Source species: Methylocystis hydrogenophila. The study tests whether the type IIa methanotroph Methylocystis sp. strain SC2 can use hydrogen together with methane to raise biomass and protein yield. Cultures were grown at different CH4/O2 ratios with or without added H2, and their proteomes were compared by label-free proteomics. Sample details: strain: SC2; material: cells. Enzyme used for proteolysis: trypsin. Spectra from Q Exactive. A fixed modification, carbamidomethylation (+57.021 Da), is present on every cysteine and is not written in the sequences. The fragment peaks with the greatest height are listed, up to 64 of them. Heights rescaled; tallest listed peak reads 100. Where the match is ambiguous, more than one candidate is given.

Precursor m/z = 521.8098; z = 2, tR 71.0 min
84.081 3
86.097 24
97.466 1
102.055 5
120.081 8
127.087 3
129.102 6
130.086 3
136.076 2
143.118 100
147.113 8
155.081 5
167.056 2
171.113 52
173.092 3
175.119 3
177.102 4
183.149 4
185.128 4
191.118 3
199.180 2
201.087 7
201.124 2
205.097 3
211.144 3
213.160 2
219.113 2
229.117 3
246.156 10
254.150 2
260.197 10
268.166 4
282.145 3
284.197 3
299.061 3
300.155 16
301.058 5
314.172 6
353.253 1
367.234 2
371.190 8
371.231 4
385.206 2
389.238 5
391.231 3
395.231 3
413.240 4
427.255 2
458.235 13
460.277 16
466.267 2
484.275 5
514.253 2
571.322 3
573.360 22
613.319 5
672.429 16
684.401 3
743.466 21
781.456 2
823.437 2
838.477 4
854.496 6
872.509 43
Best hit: AVEAVLAELK
How sure: 99%
Chemical formula: C47H83N11O15
Calculated monoisotopic mass: 1041.6070 Da
Precursor mass error: -1.9 ppm
Share of listed intensity explained: 77%
Neutral mass: 1041.605 Da
Order taken from the database: A1-V2
Assigned peaks:
ion	m/z
a2	143.118
b2	171.113
y8	872.509
immonium L/I	86.097
y5	573.360
y7	743.466
y6	672.429
y4	460.277
b3	300.155
y2	260.197
y1	147.113
b4	371.190
internal EA	201.087
y1-18	129.102
internal LAE	314.172
y8-18	854.496
y3	389.238
immonium E	102.055
y3-18	371.231
internal EAVL	413.240
internal LA	185.128
internal AVL	284.197
internal VE	229.117
b3-18	282.145
internal EA-28	173.092
y1-17	130.086
immonium K-17	84.081
internal VL	213.160
internal VE-28	201.124
internal LAEL	427.255